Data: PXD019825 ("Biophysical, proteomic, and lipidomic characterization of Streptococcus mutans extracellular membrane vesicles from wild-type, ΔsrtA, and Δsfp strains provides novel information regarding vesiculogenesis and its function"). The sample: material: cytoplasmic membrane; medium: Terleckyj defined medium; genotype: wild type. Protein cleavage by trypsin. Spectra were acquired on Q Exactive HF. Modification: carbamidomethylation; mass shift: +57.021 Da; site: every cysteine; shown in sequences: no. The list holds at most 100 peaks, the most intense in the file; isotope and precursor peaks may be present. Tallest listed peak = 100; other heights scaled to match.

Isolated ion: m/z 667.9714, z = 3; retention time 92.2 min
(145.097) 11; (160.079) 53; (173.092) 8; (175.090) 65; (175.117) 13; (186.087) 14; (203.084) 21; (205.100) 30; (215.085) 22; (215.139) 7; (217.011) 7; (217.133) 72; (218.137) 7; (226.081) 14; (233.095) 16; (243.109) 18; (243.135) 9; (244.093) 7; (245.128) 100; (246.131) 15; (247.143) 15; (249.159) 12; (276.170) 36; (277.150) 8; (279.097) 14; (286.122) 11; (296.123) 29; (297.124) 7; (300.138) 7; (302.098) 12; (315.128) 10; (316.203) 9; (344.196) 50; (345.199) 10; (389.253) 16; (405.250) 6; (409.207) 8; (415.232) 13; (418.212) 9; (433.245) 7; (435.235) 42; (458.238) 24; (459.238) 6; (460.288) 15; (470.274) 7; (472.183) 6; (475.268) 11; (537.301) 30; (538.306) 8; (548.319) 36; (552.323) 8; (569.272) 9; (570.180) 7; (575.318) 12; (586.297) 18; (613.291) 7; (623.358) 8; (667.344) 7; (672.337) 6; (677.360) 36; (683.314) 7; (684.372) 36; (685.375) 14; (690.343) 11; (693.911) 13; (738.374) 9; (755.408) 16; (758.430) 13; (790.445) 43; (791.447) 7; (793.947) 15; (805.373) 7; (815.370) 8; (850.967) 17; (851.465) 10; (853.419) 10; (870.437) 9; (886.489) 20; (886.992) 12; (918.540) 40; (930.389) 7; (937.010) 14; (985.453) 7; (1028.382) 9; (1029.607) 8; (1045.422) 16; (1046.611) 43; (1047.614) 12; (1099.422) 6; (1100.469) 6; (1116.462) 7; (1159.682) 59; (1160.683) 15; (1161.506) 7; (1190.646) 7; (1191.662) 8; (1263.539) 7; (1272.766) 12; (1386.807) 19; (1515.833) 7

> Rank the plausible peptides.
AMPFVNQNDDDAFKIYN
Probability correct: 99%

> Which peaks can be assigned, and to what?
296.123: y2
409.207: y3
537.301: y4
684.372: y5
755.408: y6
870.437: y7
985.453: y8
1100.469: y9
203.084: b2
300.138: b3
279.097: y2-NH3
738.374: y6-NH3
853.419: y7-NH3
175.090: a2
297.124: y2 isotope
538.306: y4 isotope
685.375: y5 isotope
Probably mixed in: MTANAENILQKLELPYR [z=3] - y1 175.117, b2 233.095, y3 435.235, y4 548.319, y5 677.360, y6 790.445, y7 918.540, y9 1159.682, y10 1272.766, y11 1386.807